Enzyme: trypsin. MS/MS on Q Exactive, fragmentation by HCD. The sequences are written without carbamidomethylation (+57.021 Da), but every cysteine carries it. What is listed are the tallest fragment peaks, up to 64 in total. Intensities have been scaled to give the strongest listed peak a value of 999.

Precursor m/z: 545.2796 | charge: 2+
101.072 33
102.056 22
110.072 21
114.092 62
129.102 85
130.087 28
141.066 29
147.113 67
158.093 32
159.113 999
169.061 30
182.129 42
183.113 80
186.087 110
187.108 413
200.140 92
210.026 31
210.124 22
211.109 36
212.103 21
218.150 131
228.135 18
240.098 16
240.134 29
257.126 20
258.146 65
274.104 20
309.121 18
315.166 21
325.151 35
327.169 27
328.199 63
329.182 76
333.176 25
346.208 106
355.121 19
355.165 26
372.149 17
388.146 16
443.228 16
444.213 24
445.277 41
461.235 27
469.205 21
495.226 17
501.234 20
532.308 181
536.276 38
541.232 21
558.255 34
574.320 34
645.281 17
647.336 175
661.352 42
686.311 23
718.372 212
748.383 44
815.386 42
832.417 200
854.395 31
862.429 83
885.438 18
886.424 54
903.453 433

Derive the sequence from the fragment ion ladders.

Precursor neutral mass is 1088.545 Da (m/z 545.2796, charge state 2+).

Starting from water plus a proton (19.018), the y series reads from the C-terminus:
y1 147.113: +128.095 = K
y2 218.150: +71.037 = A
y3 346.208: +128.058 = Q
y4 445.277: +99.069 = V
y5 532.308: +87.031 = S
y6 647.336: +115.028 = D
y7 718.372: +71.036 = A
y8 832.417: +114.045 = N
y9 903.453: +71.036 = A
Interval from the last y ion to the full peptide (MH+): 186.10 = maybe W, or S + V; order not shown

b ions: N-terminus first, starting mass one proton (1.007):
b2 187.108: +186.101 = maybe S + V; order not shown
b3 258.146: +71.038 = A
b5 443.228: +185.082 = maybe A + N, or G + Q; order not shown
b6 558.255: +115.027 = D
b7 645.281: +87.026 = S

Result: <gap 186.101>ANADSVQAK, incomplete where a mass is shown.

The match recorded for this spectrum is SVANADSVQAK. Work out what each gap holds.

186.101 = SV (calculated 186.100)
Whole peptide: calculated 1088.546 Da, measured 1088.545.

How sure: confident, 99%
Fragment assignments: 101.07 = imm(Q), 129.10 = y1-18, 130.09 = y1-17, 147.11 = y1, 158.09 = int. AN-28, 159.11 = a2, 186.09 = int. AN, 187.11 = b2, 200.14 = y2-18, 218.15 = y2, 228.14 = int. VQ, 240.13 = b3-18, 257.13 = int. ANA, 258.15 = b3, 274.10 = int. ADS, 315.17 = y6-18^2, 328.20 = y3-18, 329.18 = y3-17, 346.21 = y3, 355.17 = b4-17, 372.15 = int. ANAD, 388.15 = int. NADS, 443.23 = b5, 445.28 = y4, 532.31 = y5, 536.28 = prec-18^2, 541.23 = b6-17, 558.26 = b6, 645.28 = b7, 647.34 = y6, 718.37 = y7, 815.39 = y8-17, 832.42 = y8, 854.40 = b9-18, 885.44 = y9-18, 886.42 = y9-17, 903.45 = y9